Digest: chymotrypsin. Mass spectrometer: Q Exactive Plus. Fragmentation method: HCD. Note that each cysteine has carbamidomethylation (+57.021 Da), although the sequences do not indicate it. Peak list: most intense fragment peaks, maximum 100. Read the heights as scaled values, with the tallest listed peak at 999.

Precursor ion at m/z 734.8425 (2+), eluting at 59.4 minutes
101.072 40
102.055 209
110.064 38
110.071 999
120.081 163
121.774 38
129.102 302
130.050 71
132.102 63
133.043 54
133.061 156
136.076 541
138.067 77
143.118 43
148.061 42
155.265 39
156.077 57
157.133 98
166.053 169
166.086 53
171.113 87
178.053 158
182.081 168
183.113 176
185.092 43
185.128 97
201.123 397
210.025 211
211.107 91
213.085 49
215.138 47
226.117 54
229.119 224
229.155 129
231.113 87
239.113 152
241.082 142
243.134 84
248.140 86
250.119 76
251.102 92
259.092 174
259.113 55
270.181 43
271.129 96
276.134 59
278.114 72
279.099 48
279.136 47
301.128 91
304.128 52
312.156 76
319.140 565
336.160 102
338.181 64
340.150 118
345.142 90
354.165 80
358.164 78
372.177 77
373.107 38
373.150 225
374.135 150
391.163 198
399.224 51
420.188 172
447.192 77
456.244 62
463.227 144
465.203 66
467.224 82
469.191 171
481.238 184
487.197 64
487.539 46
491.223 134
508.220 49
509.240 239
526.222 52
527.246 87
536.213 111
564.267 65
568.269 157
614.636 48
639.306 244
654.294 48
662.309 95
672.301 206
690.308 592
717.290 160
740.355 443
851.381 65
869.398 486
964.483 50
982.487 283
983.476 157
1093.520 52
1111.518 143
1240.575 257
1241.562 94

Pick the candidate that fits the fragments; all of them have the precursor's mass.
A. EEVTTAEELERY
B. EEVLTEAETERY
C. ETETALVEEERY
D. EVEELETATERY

Chosen: D (EVEELETATERY).

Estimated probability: 99%
Annotated peaks: 102.055 is a(1), 136.076 is imm. Y, 182.081 is y(1), 201.123 is a(2), 211.107 is b(2)-H2O, 229.119 is b(2), 338.181 is y(2), 340.150 is b(3)-H2O, 354.165 is internal EEL-H2O, 358.164 is b(3), 372.177 is internal EEL, 467.224 is y(3), 469.191 is b(4)-H2O, 487.197 is b(4), 568.269 is y(4), 639.306 is y(5), 740.355 is y(6), 851.381 is y(7)-H2O, 869.398 is y(7), 964.483 is y(8)-H2O, 982.487 is y(8), 1093.520 is y(9)-H2O, 1111.518 is y(9), 1240.575 is y(10)